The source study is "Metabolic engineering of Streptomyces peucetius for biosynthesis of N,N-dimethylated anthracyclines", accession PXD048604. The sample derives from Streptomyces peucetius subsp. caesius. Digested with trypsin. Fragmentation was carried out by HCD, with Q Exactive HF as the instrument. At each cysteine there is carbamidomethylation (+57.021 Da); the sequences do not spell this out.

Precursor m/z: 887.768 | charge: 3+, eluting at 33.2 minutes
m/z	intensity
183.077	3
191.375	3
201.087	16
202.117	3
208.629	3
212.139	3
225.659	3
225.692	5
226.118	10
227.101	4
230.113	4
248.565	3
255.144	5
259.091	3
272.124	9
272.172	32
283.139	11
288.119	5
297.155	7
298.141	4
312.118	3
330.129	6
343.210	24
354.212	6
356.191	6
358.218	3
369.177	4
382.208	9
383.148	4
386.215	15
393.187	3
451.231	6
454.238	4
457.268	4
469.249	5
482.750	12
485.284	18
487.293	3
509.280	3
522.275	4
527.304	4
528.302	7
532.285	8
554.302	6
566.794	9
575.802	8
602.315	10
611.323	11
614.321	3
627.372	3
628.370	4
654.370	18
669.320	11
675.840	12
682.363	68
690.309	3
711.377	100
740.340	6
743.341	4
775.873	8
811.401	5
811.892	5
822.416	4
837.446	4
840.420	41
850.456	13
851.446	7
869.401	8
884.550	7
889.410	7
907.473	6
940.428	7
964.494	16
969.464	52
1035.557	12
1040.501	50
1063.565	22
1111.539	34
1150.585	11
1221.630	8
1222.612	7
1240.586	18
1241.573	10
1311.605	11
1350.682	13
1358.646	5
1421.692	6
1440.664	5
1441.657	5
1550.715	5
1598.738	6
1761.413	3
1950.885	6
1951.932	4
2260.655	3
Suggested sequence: RASAPAGAPAGGVSAEAEAAEEPEAAAPR - 99%
Mods: none
Intensity explained: 81%
Cleavages seen: 21 of 28
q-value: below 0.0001
Neutral mass: 2660.282 Da
Fragment matches:
y7	711.377
b8	682.363
y9	969.464
y10	1040.501
y8	840.420
y11	1111.539
y2	272.172
y3	343.210
b13	1063.565
y5	485.284
a8	654.370
y12	1240.586
b12	964.494
int(AE)	201.087
b4	386.215
b16	1350.682
b10	850.456
b12(2+)	482.750
b16(2+)	675.840
b14	1150.585
y13	1311.605
b7	611.323
int(PAGG)	283.139
b15-H2O(2+)	602.315
int(PAG)	226.118
int(AEA)	272.124
b14-H2O(2+)	566.794
int(PAGGV)	382.208
y18-NH3(2+)	869.401
b15	1221.630
b13(2+)	532.285
b14(2+)	575.802
b18(2+)	775.873
int(APAG)	297.155
b6	554.302
b17	1421.692
int(EAE)	330.129
y7(2+)	356.191
b11	907.473
y16	1598.738
b22	1950.885
b19(2+)	811.401
y2-NH3	255.144
y14 isotope	1441.657
y14	1440.664
int(SAE)	288.119
int(PEA)	298.141
b11(2+)	454.238
int(ASA)	230.113
int(EP)	227.101
y8-H2O	822.416
int(PEAA)	369.177
int(EAE-H2O)	312.118
a4	358.218
y6	614.321
int(EE)	259.091
int(AE-H2O)	183.077